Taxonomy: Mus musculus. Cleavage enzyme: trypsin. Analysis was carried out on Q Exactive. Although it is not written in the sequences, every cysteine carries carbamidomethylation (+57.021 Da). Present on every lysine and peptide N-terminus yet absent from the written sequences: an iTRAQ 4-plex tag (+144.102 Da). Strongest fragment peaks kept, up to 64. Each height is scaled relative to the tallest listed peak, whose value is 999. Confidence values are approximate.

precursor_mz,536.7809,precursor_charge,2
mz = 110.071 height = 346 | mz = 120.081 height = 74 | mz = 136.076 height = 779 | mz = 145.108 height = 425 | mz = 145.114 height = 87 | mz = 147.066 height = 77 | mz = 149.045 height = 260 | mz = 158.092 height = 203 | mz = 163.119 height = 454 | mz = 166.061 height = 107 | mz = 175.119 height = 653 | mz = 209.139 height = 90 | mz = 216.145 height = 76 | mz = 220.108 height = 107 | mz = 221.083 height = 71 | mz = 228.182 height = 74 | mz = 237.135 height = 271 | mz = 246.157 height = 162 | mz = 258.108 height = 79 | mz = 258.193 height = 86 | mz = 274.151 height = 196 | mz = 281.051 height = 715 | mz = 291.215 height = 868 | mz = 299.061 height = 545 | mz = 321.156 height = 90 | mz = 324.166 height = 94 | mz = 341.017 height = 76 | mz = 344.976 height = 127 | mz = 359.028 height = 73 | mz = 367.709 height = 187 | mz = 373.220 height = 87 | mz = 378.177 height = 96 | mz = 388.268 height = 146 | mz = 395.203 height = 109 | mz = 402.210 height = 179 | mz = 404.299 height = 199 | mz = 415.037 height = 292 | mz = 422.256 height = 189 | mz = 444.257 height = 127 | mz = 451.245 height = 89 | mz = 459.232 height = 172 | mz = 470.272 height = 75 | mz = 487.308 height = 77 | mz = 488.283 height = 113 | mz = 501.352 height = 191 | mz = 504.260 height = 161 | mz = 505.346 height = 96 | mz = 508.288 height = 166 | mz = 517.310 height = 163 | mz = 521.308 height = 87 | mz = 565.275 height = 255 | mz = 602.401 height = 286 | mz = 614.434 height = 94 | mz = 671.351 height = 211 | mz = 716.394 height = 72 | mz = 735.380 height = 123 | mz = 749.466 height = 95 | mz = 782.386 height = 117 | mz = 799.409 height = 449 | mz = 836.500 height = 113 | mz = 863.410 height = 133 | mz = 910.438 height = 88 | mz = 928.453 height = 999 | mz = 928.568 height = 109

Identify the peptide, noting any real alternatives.
1. EQYLGYR | 0.99

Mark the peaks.
immonium Y at 136.076 | tag ion at 145.108 | y1-NH3 at 158.092 | y1 at 175.119 | a1 at 246.157 | b1 at 274.151 | y2-NH3 at 321.156 | y3-NH3 at 378.177 | y3 at 395.203 | b2 at 402.210 | y4 at 508.288 | b3 at 565.275 | y5 at 671.351 | b5 at 735.380 | y6-NH3 at 782.386 | y6 at 799.409

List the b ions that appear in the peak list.
b1, b2, b3 and b5.